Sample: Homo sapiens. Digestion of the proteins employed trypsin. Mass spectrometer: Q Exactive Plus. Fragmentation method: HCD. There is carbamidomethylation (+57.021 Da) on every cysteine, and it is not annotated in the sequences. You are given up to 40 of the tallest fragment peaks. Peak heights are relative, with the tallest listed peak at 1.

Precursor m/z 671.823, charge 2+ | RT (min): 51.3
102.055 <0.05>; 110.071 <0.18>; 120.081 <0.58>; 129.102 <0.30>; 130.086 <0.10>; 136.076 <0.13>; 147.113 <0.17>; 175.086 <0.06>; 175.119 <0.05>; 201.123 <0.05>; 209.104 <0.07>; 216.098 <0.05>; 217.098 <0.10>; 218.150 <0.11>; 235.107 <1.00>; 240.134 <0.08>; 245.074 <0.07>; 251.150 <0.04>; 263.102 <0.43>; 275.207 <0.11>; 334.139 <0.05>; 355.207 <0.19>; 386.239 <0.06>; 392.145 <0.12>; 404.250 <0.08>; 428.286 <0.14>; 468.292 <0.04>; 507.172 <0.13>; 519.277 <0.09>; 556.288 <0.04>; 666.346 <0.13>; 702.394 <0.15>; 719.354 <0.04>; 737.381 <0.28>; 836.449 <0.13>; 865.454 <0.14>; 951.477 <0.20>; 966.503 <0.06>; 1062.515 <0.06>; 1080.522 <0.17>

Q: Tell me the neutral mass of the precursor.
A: M = (m/z − 1.00728) × 2 = 1341.631 Da.

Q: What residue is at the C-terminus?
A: Lysine [K].

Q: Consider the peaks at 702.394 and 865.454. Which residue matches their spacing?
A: The residue mass of tyrosine (Y) is 163.063, which matches the gap of 163.060.

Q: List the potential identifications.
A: FDNTYSFIHAK - firm, 99%

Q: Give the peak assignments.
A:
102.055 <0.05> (unassigned); 110.071 <0.18> (immonium H); 120.081 <0.58> (immonium F); 129.102 <0.30> (y1-H2O); 130.086 <0.10> (y1-NH3); 136.076 <0.13> (immonium Y); 147.113 <0.17> (y1); 175.086 <0.06> (unassigned); 175.119 <0.05> (unassigned); 201.123 <0.05> (y2-NH3); 209.104 <0.07> (internal HA); 216.098 <0.05> (internal NT); 217.098 <0.10> (unassigned); 218.150 <0.11> (y2); 235.107 <1.00> (a2); 240.134 <0.08> (unassigned); 245.074 <0.07> (unassigned); 251.150 <0.04> (internal IH); 263.102 <0.43> (b2); 275.207 <0.11> (unassigned); 334.139 <0.05> (unassigned); 355.207 <0.19> (y3); 386.239 <0.06> (unassigned); 392.145 <0.12> (unassigned); 404.250 <0.08> (unassigned); 428.286 <0.14> (unassigned); 468.292 <0.04> (y4); 507.172 <0.13> (unassigned); 519.277 <0.09> (unassigned); 556.288 <0.04> (unassigned); 666.346 <0.13> (unassigned); 702.394 <0.15> (y6); 719.354 <0.04> (unassigned); 737.381 <0.28> (unassigned); 836.449 <0.13> (unassigned); 865.454 <0.14> (y7); 951.477 <0.20> (unassigned); 966.503 <0.06> (y8); 1062.515 <0.06> (unassigned); 1080.522 <0.17> (unassigned)

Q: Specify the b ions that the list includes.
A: b2.

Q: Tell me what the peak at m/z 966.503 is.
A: m/z 966.503, ion y8, the last 8 residues (TYSFIHAK), charge 1+.

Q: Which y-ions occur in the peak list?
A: y1, y2, y3, y4, y6, y7 and y8.